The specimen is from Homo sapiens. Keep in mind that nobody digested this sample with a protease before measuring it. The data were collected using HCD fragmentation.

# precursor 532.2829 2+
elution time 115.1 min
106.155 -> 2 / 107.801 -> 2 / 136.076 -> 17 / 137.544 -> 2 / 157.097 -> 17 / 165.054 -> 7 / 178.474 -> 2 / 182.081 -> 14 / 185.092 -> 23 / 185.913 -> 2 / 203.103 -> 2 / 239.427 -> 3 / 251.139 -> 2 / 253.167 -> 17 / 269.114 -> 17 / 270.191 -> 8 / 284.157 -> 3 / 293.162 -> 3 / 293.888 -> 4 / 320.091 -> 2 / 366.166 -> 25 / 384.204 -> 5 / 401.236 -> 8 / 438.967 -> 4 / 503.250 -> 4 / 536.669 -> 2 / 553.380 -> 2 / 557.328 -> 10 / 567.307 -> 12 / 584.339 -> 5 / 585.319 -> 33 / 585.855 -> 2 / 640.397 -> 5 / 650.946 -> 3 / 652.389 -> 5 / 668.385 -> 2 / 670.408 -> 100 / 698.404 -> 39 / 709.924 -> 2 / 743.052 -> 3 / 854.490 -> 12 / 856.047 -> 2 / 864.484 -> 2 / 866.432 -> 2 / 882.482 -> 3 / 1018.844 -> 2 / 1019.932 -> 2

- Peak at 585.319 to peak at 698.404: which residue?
  They sit 113.085 apart, and that matches leucine or isoleucine (L/I) (residue mass 113.084).

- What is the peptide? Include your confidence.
  IRMPSLPSY
Est. probability: 99%
Could also be: none

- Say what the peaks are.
  immonium Y = 136.076; internal PS-CO = 157.097; y1 = 182.081; internal PS = 185.092; b2-NH3 = 253.167; y2 = 269.114; b2 = 270.191; b5-H2O^2 = 284.157; b5^2 = 293.162; y3 = 366.166; b3-NH3 = 384.204; b3 = 401.236; b5-H2O = 567.307; b5 = 585.319; a6 = 670.408; b6 = 698.404; a8 = 854.490; b8-H2O = 864.484; b8 = 882.482

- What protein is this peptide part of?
  Transketolase (TKT, P29401), residues 301 to 309.